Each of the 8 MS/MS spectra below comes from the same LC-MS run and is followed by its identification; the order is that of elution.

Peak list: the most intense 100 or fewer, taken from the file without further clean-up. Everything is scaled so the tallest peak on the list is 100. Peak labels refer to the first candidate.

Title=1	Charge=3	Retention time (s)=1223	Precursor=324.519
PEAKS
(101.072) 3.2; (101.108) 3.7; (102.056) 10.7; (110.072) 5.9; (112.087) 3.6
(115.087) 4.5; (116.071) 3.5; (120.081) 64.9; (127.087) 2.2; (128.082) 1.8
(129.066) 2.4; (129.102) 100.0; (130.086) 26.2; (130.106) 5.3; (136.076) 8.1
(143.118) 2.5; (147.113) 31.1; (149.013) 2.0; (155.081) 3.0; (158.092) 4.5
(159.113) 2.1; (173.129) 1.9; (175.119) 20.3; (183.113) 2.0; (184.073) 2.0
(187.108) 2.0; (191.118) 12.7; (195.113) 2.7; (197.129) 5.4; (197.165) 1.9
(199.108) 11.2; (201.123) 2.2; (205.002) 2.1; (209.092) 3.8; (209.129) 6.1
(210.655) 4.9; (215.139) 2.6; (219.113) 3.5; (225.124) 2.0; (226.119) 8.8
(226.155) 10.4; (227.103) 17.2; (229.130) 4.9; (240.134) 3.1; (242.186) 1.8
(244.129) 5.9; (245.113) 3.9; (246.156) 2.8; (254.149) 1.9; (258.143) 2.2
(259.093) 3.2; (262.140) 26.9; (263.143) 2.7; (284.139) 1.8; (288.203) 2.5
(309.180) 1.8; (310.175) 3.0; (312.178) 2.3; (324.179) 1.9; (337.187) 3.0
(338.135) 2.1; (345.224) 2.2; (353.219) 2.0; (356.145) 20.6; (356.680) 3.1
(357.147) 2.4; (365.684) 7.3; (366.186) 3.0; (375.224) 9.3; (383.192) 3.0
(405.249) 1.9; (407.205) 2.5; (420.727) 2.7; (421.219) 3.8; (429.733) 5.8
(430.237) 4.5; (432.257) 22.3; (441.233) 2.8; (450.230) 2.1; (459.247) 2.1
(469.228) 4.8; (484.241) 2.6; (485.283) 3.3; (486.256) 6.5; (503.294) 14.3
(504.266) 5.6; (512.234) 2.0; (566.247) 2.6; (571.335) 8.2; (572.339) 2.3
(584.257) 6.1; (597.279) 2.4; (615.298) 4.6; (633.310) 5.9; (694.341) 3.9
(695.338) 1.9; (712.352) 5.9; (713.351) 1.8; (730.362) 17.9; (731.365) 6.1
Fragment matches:
  147.113 y1
  262.140 y2
  375.224 y3
  504.266 y4
  633.310 y5
  730.362 y6
  365.684 y6(2+)
  429.733 y7(2+)
  242.186 b2
  129.102 y1-18
  130.086 y1-17
  244.129 y2-18
  245.113 y2-17
  486.256 y4-18
  615.298 y5-18
  712.352 y6-18
  356.680 y6-18(2+)
  420.727 y7-18(2+)
  421.219 y7-17(2+)
  338.135 internal-PEE-18
  356.145 internal-PEE
  469.228 internal-PEEI
  484.241 internal-KPEE
  584.257 internal-PEEID
  101.108 K immonium
  102.056 E immonium
  130.106 y1-18 13C
  263.143 y2 13C
  357.147 internal-PEE 13C
  366.186 y6(2+) 13C
  430.237 y7(2+) 13C
  713.351 y6-18 13C
  731.365 y6 13C
Peptide call: LKPEEIDK - very strong

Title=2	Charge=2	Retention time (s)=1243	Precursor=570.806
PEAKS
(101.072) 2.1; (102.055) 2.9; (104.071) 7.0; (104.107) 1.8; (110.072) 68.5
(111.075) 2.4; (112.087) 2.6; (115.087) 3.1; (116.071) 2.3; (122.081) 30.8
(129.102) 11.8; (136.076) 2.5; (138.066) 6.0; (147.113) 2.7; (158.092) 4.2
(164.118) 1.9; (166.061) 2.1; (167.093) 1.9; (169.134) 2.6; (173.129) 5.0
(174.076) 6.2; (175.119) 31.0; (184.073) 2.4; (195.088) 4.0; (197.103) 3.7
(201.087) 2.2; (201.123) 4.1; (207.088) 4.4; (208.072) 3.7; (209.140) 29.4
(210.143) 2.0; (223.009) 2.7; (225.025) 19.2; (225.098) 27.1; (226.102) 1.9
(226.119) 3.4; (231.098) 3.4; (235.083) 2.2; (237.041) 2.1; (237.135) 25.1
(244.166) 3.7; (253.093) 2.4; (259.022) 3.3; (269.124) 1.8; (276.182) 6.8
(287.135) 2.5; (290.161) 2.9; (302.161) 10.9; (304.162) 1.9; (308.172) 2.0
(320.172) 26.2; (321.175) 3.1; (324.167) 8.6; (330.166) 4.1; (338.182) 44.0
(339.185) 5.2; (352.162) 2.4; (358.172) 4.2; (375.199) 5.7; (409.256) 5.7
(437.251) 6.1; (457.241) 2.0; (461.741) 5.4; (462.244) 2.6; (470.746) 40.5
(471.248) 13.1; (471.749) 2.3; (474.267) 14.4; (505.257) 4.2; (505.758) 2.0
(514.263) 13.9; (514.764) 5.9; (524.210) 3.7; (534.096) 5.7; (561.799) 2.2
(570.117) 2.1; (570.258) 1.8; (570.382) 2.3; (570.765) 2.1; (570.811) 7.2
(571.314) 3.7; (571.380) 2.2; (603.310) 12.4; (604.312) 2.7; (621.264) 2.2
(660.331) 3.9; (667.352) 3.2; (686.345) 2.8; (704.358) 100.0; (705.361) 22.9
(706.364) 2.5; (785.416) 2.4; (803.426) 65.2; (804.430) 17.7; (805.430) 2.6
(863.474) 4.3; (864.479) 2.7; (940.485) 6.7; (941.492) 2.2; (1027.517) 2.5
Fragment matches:
  175.119 y1
  304.162 y2
  375.199 y3
  474.267 y4
  603.310 y5
  302.161 y5(2+)
  704.358 y6
  803.426 y7
  940.485 y8
  470.746 y8(2+)
  1027.517 y9
  514.263 y9(2+)
  201.123 b2
  338.182 b3
  437.251 b4
  158.092 y1-17
  287.135 y2-17
  358.172 y3-17
  457.241 y4-17
  686.345 y6-18
  785.416 y7-18
  461.741 y8-18(2+)
  505.257 y9-18(2+)
  320.172 b3-18
  173.129 a2
  409.256 a4
  561.799 prec-18(2+)
  197.103 internal-SH-28
  201.087 internal-AE
  207.088 internal-SH-18
  209.140 internal-HV-28
  225.098 internal-SH
  231.098 internal-TE
  237.135 internal-HV
  324.167 internal-SHV
  330.166 internal-VTE
  102.055 E immonium
  110.072 H immonium
  112.087 R-17 immonium
  111.075 H immonium 13C
  210.143 internal-HV-28 13C
  226.102 internal-SH 13C
  321.175 b3-18 13C
  339.185 b3 13C
  462.244 y8-18(2+) 13C
  471.248 y8(2+) 13C
  471.749 y8(2+) 13C2
  505.758 y9-18(2+) 13C
  514.764 y9(2+) 13C
  604.312 y5 13C
  705.361 y6 13C
  706.364 y6 13C2
  804.430 y7 13C
  805.430 y7 13C2
  941.492 y8 13C
Peptide call: LSHVTEVAER - very strong
Another precursor seems to contribute: GHAEEPPQPVGSGYKR/3 at m/z 570.29, with b2 195.088, b5 524.210, b6 621.264, y6 667.352, y8 863.474

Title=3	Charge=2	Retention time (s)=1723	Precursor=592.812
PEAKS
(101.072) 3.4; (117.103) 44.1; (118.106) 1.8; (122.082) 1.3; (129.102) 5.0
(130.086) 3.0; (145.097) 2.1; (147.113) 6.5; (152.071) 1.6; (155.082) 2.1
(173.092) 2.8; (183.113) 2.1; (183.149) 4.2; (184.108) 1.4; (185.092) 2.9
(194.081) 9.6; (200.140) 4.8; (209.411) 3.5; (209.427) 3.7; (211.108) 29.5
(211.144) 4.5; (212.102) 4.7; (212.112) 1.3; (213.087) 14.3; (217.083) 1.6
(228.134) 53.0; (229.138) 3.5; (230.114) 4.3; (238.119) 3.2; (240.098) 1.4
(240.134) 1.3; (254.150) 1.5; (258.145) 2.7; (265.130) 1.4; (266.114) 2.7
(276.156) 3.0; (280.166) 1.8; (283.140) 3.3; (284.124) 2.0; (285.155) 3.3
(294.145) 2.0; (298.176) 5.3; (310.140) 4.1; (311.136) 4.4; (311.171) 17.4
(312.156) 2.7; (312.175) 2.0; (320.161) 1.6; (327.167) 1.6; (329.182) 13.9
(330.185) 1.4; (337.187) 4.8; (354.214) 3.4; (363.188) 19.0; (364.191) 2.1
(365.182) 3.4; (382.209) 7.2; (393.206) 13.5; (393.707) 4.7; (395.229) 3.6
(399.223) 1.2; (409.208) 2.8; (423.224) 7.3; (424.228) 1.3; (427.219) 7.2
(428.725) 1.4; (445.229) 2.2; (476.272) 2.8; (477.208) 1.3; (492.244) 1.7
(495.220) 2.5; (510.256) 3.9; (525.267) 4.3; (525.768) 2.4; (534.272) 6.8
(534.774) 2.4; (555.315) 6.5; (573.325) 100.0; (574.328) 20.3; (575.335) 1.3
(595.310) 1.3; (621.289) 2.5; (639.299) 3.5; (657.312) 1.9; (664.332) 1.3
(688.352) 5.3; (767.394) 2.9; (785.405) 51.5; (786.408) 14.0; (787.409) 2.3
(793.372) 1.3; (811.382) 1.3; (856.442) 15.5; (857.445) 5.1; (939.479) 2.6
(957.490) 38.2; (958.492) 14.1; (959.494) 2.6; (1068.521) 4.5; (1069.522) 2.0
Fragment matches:
  147.113 y1
  276.156 y2
  363.188 y3
  476.272 y4
  573.325 y5
  688.352 y6
  785.405 y7
  393.206 y7(2+)
  856.442 y8
  428.725 y8(2+)
  957.490 y9
  228.134 b2
  329.182 b3
  129.102 y1-18
  130.086 y1-17
  258.145 y2-18
  555.315 y5-18
  767.394 y7-18
  939.479 y9-18
  1068.521 y10-17
  534.272 y10-18(2+)
  211.108 b2-17
  311.171 b3-18
  312.156 b3-17
  382.209 b4-18
  200.140 a2
  145.097 internal-TA-28
  155.082 internal-TA-18
  173.092 internal-TA
  183.149 internal-PL-28
  185.092 internal-PD-28
  211.144 internal-PL
  212.102 internal-QT-18
  213.087 internal-PD
  217.083 internal-SE
  230.114 internal-QT
  280.166 internal-PLS-18
  284.124 internal-APD
  298.176 internal-PLS
  310.140 internal-PDP
  423.224 internal-PDPL
  427.219 internal-PLSE
  510.256 internal-PDPLS
  639.299 internal-PDPLSE
  101.072 Q immonium
  212.112 b2-17 13C
  229.138 b2 13C
  312.175 b3-18 13C
  330.185 b3 13C
  364.191 y3 13C
  393.707 y7(2+) 13C
  424.228 internal-PDPL 13C
  534.774 y10-18(2+) 13C
  574.328 y5 13C
  575.335 y5 13C2
  786.408 y7 13C
  787.409 y7 13C2
  857.445 y8 13C
  958.492 y9 13C
  959.494 y9 13C2
  1069.522 y10-17 13C
Peptide call: VQTAPDPLSEK - very strong

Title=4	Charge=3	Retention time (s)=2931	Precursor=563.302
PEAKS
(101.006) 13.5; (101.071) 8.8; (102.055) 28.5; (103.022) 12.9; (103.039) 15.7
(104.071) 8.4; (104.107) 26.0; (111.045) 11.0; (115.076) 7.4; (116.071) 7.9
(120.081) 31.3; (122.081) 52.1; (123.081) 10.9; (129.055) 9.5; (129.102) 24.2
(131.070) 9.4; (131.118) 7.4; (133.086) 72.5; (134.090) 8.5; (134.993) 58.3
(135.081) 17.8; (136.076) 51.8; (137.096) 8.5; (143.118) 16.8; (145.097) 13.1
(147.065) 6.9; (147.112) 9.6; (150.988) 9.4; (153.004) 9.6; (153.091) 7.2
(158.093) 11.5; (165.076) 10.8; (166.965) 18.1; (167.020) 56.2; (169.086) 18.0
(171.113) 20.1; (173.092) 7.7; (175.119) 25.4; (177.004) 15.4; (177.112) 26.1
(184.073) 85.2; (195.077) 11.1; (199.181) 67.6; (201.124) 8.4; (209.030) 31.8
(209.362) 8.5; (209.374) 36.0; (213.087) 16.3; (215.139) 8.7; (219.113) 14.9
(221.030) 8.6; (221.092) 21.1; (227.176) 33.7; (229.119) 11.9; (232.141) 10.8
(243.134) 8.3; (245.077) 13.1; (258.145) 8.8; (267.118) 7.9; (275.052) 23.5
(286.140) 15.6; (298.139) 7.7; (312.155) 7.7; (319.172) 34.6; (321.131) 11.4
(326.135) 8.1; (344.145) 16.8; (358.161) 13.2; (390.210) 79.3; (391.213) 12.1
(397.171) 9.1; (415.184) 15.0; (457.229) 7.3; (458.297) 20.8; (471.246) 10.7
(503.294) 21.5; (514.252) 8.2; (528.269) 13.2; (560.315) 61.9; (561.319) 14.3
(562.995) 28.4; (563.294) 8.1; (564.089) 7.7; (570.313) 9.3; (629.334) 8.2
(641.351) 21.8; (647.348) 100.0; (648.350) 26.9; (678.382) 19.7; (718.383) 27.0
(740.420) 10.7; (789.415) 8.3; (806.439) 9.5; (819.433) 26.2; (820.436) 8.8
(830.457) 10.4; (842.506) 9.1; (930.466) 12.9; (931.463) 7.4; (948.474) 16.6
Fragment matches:
  175.119 y1
  232.141 y2
  319.172 y3
  390.210 y4
  503.294 y5
  560.315 y6
  647.348 y7
  718.383 y8
  819.433 y9
  948.474 y10
  227.176 b2
  471.246 b4
  570.313 b5
  641.351 b6
  740.420 b7
  158.093 y1-17
  629.334 y7-18
  930.466 y10-18
  199.181 a2
  258.145 internal-SGL
  286.140 internal-DVA
  326.135 internal-EDV-18
  344.145 internal-EDV
  358.161 internal-LED
  415.184 internal-EDVA
  457.229 internal-LEDV
  102.055 E immonium
  391.213 y4 13C
  561.319 y6 13C
  648.350 y7 13C
  820.436 y9 13C
  931.463 y10-18 13C
Peptide call: LLEDVAVETASGLASGR - very strong

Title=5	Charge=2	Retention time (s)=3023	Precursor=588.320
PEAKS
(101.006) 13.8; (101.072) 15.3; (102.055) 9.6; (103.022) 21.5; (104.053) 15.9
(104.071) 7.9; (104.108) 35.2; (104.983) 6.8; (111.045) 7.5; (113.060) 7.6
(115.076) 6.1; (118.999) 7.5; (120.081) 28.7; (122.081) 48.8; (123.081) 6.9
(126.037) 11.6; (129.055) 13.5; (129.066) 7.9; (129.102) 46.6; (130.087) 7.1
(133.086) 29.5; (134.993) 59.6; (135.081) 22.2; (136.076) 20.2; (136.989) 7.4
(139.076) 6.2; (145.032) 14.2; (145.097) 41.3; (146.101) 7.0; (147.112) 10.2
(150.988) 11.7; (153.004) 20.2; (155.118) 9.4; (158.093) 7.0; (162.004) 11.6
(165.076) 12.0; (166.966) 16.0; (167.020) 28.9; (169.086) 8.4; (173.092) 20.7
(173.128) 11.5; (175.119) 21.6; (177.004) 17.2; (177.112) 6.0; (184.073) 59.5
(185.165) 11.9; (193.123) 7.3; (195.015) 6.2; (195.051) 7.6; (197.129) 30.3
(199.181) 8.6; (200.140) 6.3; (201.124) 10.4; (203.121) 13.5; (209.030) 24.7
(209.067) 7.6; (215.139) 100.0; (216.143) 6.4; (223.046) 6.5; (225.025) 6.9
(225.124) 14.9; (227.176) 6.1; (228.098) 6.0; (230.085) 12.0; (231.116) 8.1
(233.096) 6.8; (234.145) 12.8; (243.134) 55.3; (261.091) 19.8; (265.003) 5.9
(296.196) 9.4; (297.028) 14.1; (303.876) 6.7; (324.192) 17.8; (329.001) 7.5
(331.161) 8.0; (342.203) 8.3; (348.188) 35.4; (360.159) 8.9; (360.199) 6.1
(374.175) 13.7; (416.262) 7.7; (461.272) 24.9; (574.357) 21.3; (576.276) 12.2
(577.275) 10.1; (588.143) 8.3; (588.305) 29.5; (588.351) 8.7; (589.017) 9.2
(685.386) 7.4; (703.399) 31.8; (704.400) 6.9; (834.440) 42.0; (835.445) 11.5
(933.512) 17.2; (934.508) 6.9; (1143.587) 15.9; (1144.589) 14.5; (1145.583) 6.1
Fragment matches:
  147.112 y1
  234.145 y2
  348.188 y3
  461.272 y4
  574.357 y5
  703.399 y6
  834.440 y7
  933.512 y8
  243.134 b2
  342.203 b3
  129.102 y1-18
  130.087 y1-17
  331.161 y3-17
  685.386 y6-18
  225.124 b2-18
  324.192 b3-18
  102.055 a1
  215.139 a2
  360.159 internal-VME
  374.175 internal-MEL
  104.053 M immonium
  216.143 a2 13C
  704.400 y6 13C
  835.445 y7 13C
  934.508 y8 13C
Peptide call: ELVMELLNSK - very strong

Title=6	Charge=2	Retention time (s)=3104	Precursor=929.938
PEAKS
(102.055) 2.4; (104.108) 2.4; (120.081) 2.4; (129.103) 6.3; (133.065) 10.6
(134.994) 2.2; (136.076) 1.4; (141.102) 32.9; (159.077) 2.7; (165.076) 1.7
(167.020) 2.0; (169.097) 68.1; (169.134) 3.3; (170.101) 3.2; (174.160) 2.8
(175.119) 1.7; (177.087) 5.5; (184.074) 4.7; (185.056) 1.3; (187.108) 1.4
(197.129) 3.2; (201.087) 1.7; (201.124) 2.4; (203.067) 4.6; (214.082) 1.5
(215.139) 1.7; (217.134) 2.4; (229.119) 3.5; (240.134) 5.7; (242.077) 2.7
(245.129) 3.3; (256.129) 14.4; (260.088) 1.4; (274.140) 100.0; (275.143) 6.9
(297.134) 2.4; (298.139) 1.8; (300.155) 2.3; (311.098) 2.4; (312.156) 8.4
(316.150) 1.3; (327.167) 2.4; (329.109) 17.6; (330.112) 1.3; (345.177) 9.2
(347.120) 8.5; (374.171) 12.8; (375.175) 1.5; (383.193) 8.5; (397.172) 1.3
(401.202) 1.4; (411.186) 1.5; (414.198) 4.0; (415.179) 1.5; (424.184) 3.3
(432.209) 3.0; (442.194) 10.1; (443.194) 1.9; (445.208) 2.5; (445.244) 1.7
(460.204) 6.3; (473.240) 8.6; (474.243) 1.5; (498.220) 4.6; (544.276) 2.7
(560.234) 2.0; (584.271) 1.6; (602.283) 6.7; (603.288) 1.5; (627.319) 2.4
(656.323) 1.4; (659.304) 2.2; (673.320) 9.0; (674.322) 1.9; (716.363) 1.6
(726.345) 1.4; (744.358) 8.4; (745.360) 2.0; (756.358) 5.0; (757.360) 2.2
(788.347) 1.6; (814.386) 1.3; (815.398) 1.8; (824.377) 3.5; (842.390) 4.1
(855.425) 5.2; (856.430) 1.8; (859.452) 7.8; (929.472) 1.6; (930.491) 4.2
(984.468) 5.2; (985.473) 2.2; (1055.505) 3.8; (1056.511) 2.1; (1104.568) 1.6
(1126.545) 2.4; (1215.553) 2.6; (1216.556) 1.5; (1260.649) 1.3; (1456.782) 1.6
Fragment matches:
  177.087 y2
  274.140 y3
  345.177 y4
  203.067 b2
  260.088 b3
  347.120 b4
  460.204 b5
  656.323 b7
  842.390 b9
  1215.553 b12
  159.077 y2-18
  256.129 y3-18
  327.167 y4-18
  185.056 b2-18
  242.077 b3-18
  329.109 b4-18
  442.194 b5-18
  824.377 b9-18
  432.209 a5
  240.134 internal-AAP
  300.155 internal-VEA
  312.156 internal-PVD
  374.171 internal-PFE
  383.193 internal-PVDA
  445.208 internal-APFE
  473.240 internal-PFEV
  602.283 internal-PFEVE
  673.320 internal-PFEVEA
  102.055 E immonium
  120.081 F immonium
  275.143 y3 13C
  330.112 b4-18 13C
  375.175 internal-PFE 13C
  443.194 b5-18 13C
  474.243 internal-PFEV 13C
  603.288 internal-PFEVE 13C
  674.322 internal-PFEVEA 13C
  1216.556 b12 13C
Peptide call: DSGSLPVDAPFEVEAAPAS - very strong

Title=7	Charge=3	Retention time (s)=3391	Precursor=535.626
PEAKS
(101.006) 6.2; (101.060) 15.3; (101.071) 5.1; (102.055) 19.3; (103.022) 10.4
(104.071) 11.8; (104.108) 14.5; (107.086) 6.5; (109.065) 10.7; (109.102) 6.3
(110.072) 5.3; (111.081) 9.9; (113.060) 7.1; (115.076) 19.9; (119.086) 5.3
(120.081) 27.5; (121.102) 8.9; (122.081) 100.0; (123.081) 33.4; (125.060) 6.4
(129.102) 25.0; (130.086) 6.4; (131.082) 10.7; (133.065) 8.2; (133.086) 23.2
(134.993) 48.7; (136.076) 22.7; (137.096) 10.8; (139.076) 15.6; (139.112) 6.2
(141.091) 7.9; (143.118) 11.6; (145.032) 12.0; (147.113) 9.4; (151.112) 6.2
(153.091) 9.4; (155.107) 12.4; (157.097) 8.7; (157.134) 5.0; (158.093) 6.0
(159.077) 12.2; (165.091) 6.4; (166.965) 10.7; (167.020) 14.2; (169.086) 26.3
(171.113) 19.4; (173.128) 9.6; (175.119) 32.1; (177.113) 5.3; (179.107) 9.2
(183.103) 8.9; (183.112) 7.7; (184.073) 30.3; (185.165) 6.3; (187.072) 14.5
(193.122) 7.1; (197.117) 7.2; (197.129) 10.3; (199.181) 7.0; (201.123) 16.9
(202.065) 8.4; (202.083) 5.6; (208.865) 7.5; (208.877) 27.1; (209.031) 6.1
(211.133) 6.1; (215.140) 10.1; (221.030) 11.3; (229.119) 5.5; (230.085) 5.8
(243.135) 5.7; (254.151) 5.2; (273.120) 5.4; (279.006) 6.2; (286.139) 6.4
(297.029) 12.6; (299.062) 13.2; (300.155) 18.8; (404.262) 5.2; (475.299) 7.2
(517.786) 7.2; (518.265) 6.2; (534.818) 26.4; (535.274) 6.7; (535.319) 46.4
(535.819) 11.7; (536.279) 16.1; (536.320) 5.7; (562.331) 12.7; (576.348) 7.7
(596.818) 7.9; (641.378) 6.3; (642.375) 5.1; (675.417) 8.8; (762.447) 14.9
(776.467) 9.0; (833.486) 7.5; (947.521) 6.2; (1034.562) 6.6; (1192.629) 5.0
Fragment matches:
  175.119 y1
  404.262 y3
  475.299 y4
  562.331 y5
  675.417 y6
  762.447 y7
  833.486 y8
  947.521 y9
  1034.562 y10
  517.786 y10(2+)
  1192.629 y12
  596.818 y12(2+)
  171.113 b2
  300.155 b3
  158.093 y1-17
  143.118 a2
  102.055 E immonium
Peptide call: IGELSASNASLSATKR - very strong

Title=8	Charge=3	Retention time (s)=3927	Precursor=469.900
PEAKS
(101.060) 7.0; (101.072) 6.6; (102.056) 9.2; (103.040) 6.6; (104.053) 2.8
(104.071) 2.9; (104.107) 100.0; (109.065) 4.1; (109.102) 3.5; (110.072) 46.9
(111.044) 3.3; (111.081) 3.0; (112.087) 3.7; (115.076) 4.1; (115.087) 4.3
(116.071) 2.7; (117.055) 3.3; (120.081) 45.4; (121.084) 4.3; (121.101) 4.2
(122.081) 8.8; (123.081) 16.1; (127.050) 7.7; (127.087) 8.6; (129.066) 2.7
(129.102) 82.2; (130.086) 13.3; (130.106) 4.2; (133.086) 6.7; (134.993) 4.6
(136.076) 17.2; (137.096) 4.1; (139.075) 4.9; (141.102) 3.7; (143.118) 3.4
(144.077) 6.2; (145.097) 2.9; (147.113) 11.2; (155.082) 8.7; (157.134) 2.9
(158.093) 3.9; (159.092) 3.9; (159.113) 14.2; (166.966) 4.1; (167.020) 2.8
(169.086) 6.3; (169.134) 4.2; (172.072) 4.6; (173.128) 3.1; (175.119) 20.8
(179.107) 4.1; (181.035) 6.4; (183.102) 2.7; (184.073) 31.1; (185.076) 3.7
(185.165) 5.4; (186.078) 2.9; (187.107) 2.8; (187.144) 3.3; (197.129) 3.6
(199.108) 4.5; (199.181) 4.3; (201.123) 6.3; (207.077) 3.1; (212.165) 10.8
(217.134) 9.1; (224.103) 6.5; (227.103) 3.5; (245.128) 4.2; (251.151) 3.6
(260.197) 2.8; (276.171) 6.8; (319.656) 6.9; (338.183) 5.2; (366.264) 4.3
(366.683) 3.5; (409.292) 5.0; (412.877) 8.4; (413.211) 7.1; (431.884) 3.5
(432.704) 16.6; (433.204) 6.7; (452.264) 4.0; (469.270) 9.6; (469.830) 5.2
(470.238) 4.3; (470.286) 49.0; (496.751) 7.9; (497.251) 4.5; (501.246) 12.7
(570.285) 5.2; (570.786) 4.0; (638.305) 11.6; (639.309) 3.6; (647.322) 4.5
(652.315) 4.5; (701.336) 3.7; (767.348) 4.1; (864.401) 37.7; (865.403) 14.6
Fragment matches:
  338.183 y2
  501.246 y3
  638.305 y4
  319.656 y4(2+)
  767.348 y5
  864.401 y6
  432.704 y6(2+)
  496.751 y7(2+)
  570.285 y8(2+)
  412.877 y9(3+)
  647.322 y10(2+)
  431.884 y10(3+)
  172.072 b2
  144.077 a2
  102.056 E immonium
  110.072 H immonium
  112.087 R-17 immonium
  120.081 F immonium
  136.076 Y immonium
  121.084 F immonium 13C
  413.211 y9(3+) 13C
  433.204 y6(2+) 13C
  497.251 y7(2+) 13C
  570.786 y8(2+) 13C
  639.309 y4 13C
  865.403 y6 13C
Peptide call: NGPFKPEHYRY - very strong

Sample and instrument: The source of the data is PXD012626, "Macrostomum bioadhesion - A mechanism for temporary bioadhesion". Source organism: Macrostomum lignano. The sample: strain: DV1. Proteins were digested with trypsin. MS instrument: Q Exactive | fragmentation: HCD.